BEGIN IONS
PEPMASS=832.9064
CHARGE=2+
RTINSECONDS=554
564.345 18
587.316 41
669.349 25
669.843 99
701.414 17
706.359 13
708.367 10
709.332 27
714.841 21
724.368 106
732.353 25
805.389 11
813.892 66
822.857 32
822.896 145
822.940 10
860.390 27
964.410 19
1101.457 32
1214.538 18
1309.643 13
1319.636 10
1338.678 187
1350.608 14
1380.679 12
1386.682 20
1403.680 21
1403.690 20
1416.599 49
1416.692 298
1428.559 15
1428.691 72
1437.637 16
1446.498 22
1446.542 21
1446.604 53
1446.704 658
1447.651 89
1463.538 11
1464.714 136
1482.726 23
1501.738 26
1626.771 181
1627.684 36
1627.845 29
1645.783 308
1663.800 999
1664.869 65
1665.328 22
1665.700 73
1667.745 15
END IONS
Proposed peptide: LISHLHSGQGNDGSSR, 0.90
Mods: none; Elemental formula: C67H109N25O25; Monoisotopic mass: 1663.8026 Da; Intensity explained: 3%; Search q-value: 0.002; Precursor neutral mass: 1663.798 Da; Residues the ladder does not order: L1-H4, S7-S14, S15-R16
Annotation: 564.345: b5, 701.414: b6, 964.410: y10, 1101.457: y11, 1214.538: y12, 1403.680: b14

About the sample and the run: The digestion used trypsin. Instrument used: autoflex. Fragmentation used: CID.